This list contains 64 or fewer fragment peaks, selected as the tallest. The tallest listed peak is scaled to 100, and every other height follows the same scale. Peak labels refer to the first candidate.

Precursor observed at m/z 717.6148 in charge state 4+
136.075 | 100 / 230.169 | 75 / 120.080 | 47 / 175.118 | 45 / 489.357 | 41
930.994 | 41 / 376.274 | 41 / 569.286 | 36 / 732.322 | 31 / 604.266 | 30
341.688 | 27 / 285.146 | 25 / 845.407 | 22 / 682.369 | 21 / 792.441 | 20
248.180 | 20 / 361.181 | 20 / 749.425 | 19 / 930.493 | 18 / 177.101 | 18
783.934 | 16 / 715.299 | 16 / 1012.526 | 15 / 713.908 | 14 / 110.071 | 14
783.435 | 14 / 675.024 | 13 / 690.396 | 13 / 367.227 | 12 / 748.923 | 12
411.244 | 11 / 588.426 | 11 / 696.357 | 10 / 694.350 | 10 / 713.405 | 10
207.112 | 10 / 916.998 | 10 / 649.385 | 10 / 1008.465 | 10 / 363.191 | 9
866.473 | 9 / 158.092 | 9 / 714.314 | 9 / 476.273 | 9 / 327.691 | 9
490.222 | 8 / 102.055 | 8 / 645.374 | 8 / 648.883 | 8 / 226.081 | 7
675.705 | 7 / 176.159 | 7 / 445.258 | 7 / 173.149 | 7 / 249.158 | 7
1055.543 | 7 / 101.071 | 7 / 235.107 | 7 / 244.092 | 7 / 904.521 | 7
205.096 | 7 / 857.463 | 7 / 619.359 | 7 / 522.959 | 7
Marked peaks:
  175.118 y1
  361.181 y3
  490.222 y4
  604.266 y5
  732.322 y6
  845.407 y7
  1008.465 y8
  367.227 b1
  569.286 b3
  285.146 b3++
  682.369 b4
  341.688 b4++
  713.405 b8++
  748.923 b9++
  792.441 b10++
  930.493 b12++
  675.024 b13+++
  158.092 y1-NH3
  714.314 y6-H2O
  715.299 y6-NH3
  783.435 b10-H2O++
  783.934 b10-NH3++
  857.463 b11-NH3++
  207.112 internal SF-CO
  226.081 internal NE-H2O
  235.107 internal SF
  244.092 internal NE
  645.374 internal TK(tmt)E(cam)
  101.071 immonium Q
  102.055 immonium E
  110.071 immonium H
  120.080 immonium F
  136.075 immonium Y
  230.169 intact tag
  713.908 b8++ isotope
  749.425 b9++ isotope
Hits:
1. (tmt)-HSDLVTK(tmt)E(cam)ASFEYLQNEGER (50%)
2. another sequence or form (50%)
Observed mass: 2866.430 Da

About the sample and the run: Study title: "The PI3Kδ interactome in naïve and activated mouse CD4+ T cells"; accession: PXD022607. The sample was sourced from Mus musculus. Sample details: material: CD4+ T cell blasts; extract: streptavidin affinity purification; mixed: p110δ-AviTag vs control pull-down, unstimulated vs TCR-stimulated. Protease for the digest: trypsin. Fragmentation by HCD; spectra measured on Q Exactive Plus.